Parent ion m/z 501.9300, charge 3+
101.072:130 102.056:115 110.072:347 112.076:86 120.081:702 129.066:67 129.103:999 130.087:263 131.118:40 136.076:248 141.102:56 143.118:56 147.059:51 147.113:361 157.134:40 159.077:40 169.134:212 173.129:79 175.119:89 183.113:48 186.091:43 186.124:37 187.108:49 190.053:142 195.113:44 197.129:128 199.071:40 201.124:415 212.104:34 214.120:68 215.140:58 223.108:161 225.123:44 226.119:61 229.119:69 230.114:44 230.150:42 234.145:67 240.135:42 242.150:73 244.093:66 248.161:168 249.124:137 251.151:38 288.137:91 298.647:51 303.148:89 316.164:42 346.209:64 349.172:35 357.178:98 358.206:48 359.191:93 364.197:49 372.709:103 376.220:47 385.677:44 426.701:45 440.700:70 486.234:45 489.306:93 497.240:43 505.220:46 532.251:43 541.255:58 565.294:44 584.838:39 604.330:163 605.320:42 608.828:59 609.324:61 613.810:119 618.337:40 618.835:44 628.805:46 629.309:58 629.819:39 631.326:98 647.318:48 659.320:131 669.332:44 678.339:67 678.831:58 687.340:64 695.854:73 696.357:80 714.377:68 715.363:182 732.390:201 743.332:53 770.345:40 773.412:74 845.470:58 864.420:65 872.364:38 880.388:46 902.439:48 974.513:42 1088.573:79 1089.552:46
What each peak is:
| m/z | ion |
|---|---|
| 101.072 | imm(Q) |
| 102.056 | imm(E) |
| 129.103 | a1 |
| 130.087 | y1-17 |
| 147.113 | y1 |
| 230.150 | y2-18 |
| 248.161 | y2 |
| 288.137 | b2 |
| 357.178 | internal NEI |
| 358.206 | y3-18 |
| 359.191 | y3-17 |
| 376.220 | y3 |
| 489.306 | y4 |
| 604.330 | y5 |
| 608.828 | y10^2 |
| 631.326 | a5 |
| 659.320 | b5 |
| 714.377 | y6-18 |
| 715.363 | y6-17 |
| 732.390 | y6 |
| 845.470 | y7 |
| 974.513 | y8 |
| 1088.573 | y9 |
Sequences that fit:
1. (+43.01)-IMKNEIQDLQTK | 0.90
Molecular formula: C63H110N18O22S; Monoisotopic mass: 1502.7763 Da; Error: -5.4 ppm; Intensity explained: 37%; Organism: Homo sapiens; Observed mass: 1502.768 Da; Residues whose order the peaks leave open: I1-M2

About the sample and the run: Material from Homo sapiens was analysed. Recorded for this sample: material: peripheral blood mononuclear cells; treatment: inflammatory stimulation plus dexamethasone; extract: cytoplasmic proteins. Proteins were cut into peptides with trypsin. Fragmentation method: HCD.